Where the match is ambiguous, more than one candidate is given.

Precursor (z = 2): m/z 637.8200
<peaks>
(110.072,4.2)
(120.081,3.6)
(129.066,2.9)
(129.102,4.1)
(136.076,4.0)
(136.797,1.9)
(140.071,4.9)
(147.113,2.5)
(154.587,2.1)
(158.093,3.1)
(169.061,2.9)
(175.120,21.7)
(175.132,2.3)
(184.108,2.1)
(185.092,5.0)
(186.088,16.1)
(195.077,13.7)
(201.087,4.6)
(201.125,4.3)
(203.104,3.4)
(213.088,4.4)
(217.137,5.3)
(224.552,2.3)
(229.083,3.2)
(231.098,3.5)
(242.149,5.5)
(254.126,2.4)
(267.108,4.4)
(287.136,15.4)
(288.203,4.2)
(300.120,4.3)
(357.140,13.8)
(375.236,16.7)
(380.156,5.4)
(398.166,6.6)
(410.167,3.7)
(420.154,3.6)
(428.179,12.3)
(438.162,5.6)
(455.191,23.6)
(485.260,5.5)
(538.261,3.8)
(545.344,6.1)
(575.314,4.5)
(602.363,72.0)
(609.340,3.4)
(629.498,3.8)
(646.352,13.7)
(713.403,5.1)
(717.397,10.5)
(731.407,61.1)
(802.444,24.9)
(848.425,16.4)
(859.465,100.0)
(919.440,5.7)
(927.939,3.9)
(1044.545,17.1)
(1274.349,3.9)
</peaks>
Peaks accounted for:
| m/z | ion |
|---|---|
| 129.066 | int. GA |
| 158.093 | y(1)-NH3 |
| 175.120 | y(1) |
| 186.088 | int. GQ |
| 201.087 | int. AE |
| 201.125 | int. LS |
| 203.104 | a(2) |
| 213.088 | b(2)-H2O |
| 231.098 | b(2) |
| 287.136 | int. TGQ |
| 288.203 | y(2) |
| 375.236 | y(3) |
| 398.166 | b(4)-H2O |
| 455.191 | b(5)-H2O |
| 485.260 | y(10)-H2O++ |
| 545.344 | y(5) |
| 602.363 | y(6) |
| 713.403 | y(7)-H2O |
| 731.407 | y(7) |
| 802.444 | y(8) |
| 859.465 | y(9) |
| 1044.545 | y(11) |
Plausible peptides: {"ETGQGAEGGLSLR": "firm"}
Modified residues: none | Molecular formula: C51H87N17O21 | Monoisotopic mass: 1273.6262 Da | Bonds covered: 9 of 12 | Species: Homo sapiens | Observed mass: 1273.625 Da

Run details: Sample source (organism): Homo sapiens. The data were collected using HCD fragmentation.